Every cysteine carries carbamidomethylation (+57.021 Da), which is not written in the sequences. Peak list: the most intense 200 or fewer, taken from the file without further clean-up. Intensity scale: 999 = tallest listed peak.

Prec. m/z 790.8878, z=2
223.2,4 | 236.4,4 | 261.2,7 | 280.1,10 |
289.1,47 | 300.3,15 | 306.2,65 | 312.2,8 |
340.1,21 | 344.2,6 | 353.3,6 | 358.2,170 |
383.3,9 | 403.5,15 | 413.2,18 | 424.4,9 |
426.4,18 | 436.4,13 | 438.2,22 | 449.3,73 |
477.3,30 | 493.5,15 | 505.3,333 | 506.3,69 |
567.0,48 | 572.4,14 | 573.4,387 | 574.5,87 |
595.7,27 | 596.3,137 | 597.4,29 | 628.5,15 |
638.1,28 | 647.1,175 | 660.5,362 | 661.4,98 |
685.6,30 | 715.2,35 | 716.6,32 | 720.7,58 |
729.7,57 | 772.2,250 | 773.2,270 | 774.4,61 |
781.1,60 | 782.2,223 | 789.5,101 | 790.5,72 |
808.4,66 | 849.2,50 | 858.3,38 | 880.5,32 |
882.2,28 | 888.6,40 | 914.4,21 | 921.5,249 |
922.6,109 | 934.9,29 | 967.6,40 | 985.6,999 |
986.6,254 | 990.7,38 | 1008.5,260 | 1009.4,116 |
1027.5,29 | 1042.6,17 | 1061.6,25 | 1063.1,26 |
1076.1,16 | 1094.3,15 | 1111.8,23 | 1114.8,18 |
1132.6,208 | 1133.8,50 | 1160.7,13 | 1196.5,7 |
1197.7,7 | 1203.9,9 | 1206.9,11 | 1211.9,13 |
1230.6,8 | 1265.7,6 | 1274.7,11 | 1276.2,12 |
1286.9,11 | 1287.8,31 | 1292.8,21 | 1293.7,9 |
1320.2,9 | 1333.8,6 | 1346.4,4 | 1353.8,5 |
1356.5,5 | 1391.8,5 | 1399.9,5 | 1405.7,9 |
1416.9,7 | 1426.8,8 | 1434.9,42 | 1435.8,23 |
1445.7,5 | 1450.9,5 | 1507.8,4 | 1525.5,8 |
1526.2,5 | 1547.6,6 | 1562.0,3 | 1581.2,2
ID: [Formyl]-LFCFPDLSPSLEK (90%)
Modified residues: formylation on the N-terminus
Chemical formula: C73H109N15O22S
Cleavages seen: 7 of 12
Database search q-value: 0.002
Residues whose order the peaks leave open: L1-F2, P9-K13
Fragment annotation: y9 = 985.6, y5 = 573.4, y6 = 660.5, b8 = 1008.5, y9+i = 986.6, b7 = 921.5, prec-H2O^2 = 782.2, y10 = 1132.6, y11^2 = 647.1, b4 = 596.3, b8+i = 1009.4, b7+i = 922.6, y6+i = 661.4, y5+i = 574.5, b3 = 449.3, b6 = 808.4, y10+i = 1133.8, y10^2 = 567.0, b2 = 289.1, y9-H2O = 967.6, y8 = 888.6, b4+i = 597.4

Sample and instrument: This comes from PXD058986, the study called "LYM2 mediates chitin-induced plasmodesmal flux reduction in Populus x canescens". Sampled organism(s): Populus tremula x Populus alba. Sample details: strain: INRA 717-1B4; material: leaf; extract: chitin bead affinity pull-down, SDS-PAGE gel slice in-gel tryptic digest. Peptides were produced with trypsin as the protease. What were the spectra measured on? LTQ Orbitrap Velos. The fragment scans are low resolution (about ±0.5 m/z).